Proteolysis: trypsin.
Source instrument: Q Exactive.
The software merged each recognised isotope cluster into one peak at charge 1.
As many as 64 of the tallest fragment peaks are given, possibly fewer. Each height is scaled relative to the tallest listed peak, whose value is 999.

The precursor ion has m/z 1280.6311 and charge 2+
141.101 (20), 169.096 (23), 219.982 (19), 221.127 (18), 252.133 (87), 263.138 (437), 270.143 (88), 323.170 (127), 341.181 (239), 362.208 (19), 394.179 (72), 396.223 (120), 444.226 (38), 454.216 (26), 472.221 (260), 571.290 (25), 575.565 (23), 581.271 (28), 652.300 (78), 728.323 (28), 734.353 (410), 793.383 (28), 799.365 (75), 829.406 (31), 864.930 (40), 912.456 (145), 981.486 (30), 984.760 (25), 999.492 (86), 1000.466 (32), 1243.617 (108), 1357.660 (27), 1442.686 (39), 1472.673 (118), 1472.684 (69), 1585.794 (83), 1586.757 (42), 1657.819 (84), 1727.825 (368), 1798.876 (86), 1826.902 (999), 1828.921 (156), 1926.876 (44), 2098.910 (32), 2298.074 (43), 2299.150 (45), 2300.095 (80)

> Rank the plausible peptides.
- HSQDLAFLSMLNDIAAVPATAMPF	almost certain

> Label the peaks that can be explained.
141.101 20 internal-PA-CO
169.096 23 internal-PA
219.982 19 n/a
221.127 18 n/a
252.133 87 internal-PAT-H2O
263.138 437 y2
270.143 88 internal-PAT
323.170 127 n/a
341.181 239 internal-PATA
362.208 19 n/a
394.179 72 y3
396.223 120 n/a
444.226 38 n/a
454.216 26 n/a
472.221 260 internal-PATAM
571.290 25 n/a
575.565 23 n/a
581.271 28 b5
652.300 78 b6
728.323 28 b13-NH3^2+
734.353 410 y7
793.383 28 b14^2+
799.365 75 b7
829.406 31 n/a
864.930 40 n/a
912.456 145 b8
981.486 30 b9-H2O
984.760 25 n/a
999.492 86 b9
1000.466 32 n/a
1243.617 108 b11
1357.660 27 b12
1442.686 39 n/a
1472.673 118 n/a
1472.684 69 b13
1585.794 83 b14
1586.757 42 n/a
1657.819 84 n/a
1727.825 368 b16
1798.876 86 n/a
1826.902 999 b17
1828.921 156 n/a
1926.876 44 n/a
2098.910 32 n/a
2298.074 43 n/a
2299.150 45 n/a
2300.095 80 n/a

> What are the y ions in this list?
y2, y3 and y7.